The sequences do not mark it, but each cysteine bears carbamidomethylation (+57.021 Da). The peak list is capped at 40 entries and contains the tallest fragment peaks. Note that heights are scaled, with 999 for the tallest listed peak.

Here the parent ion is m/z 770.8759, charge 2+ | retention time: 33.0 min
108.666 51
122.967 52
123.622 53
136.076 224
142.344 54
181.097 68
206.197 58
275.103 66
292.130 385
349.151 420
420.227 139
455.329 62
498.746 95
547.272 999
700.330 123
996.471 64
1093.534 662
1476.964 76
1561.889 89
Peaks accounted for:
* 700.33 = y7
* 996.47 = y10
* 498.75 = y10^2+
* 1093.53 = y11
* 547.27 = y11^2+
* 292.13 = b2
* 349.15 = b3
* 275.10 = b2-NH3
* 136.08 = immonium Y
Possible sequences:
1. YQGVPPQAPGNAGER (good)
Mods: none | Calculated monoisotopic mass: 1539.7430 Da | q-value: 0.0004 | Protein match: Spermatogenesis-associated serine-rich protein 2 (Spats2, Q8K1N4) | Protein positions: 488-502 | Organism: Mus musculus | Precursor neutral mass: 1539.737 Da

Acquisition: organism=Mus musculus. Experimental condition: strain: E14 mouse embryonic stem cells; material: cell lysate; genotype: stable expression of human PADI4; extract: cyclic peptide pull-down. Cleaved with trypsin. These are HCD spectra acquired on Q Exactive.